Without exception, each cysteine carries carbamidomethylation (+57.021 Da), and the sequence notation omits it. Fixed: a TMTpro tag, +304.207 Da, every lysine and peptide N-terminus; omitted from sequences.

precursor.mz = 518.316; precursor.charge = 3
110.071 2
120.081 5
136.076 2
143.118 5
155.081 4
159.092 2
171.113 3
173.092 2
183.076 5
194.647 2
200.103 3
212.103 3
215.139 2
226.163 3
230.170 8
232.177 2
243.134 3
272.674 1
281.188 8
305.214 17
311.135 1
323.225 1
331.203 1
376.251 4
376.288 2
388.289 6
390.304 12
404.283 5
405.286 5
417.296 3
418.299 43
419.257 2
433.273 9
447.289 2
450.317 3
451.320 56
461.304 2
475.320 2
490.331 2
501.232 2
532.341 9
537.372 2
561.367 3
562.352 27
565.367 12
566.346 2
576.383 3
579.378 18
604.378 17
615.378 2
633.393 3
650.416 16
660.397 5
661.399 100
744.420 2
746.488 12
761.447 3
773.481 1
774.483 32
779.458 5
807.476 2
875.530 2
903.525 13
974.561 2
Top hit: LWGLEAQK (confident, 99%)
Formula: C60[13C]14H119N13[15N]4O18; Theoretical neutral mass: 1551.9270 Da; Bonds covered: 7 of 7; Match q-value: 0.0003; Protein's organism: Mus musculus; Precursor neutral mass: 1551.926 Da
Fragment annotation:
ion	m/z
y1	451.32
y1++	226.16
y2	579.38
y3	650.42
y4	779.46
b1	418.30
b2	604.38
b3	661.40
b4	774.48
b5	903.53
b6	974.56
y2-H2O	561.37
y2-NH3	562.35
y4-H2O	761.45
a1	390.30
a2	576.38
a4	746.49
a5	875.53
internal GL-CO	143.12
internal GL	171.11
internal AQ	200.10
internal LE-CO	215.14
internal LE	243.13
imm. W	159.09
whole tag	305.21

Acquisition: This sample is of Mus musculus origin. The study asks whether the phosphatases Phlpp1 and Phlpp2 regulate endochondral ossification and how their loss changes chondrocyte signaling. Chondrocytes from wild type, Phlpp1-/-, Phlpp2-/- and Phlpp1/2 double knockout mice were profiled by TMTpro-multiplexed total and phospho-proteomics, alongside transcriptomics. Experimental condition: material: chondrocytes; extract: total protein (unenriched); fraction: 06. Protease used: trypsin. These spectra were measured on Orbitrap Fusion Lumos.